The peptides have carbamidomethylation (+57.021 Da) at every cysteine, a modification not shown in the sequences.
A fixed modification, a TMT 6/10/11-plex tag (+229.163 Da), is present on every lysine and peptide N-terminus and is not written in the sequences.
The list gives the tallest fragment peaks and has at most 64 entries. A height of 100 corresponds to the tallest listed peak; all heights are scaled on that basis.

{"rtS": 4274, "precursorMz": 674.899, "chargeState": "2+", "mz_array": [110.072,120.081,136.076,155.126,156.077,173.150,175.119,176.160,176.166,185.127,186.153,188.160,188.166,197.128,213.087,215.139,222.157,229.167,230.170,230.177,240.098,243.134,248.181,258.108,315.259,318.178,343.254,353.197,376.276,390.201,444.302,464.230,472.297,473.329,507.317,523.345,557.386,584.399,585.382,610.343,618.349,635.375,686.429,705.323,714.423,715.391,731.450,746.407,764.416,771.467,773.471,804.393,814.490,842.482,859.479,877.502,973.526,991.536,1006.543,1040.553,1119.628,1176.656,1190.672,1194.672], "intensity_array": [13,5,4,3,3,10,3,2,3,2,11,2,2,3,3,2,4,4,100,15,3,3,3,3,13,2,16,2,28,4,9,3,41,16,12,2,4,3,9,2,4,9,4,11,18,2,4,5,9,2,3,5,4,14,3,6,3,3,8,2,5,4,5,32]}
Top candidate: LEIEQMK (high, 99%)
PTMs: only the fixed ones; Taxon: Homo sapiens; Precursor neutral mass: 1347.783 Da; Residues the ladder does not order: none
Fragment matches:
mz,ion
376.276,y1
507.317,y2
635.375,y3
764.416,y4
877.502,y5
1006.543,y6
343.254,b1
472.297,b2
585.382,b3
714.423,b4
842.482,b5
973.526,b6
618.349,y3-NH3
746.407,y4-H2O
315.259,a1
444.302,a2
557.386,a3
686.429,a4
814.490,a5
230.170,intact tag

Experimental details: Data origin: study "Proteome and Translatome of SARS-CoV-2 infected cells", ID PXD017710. The sample originates from Homo sapiens. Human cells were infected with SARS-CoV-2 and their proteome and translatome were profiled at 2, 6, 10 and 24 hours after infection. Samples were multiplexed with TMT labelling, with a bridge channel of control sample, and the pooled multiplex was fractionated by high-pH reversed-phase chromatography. The sample: run type: fraction series; material: cells; fraction: 4. Digestion was done with trypsin. The peptide ions were fragmented by HCD; the mass spectrometer was Q Exactive HF.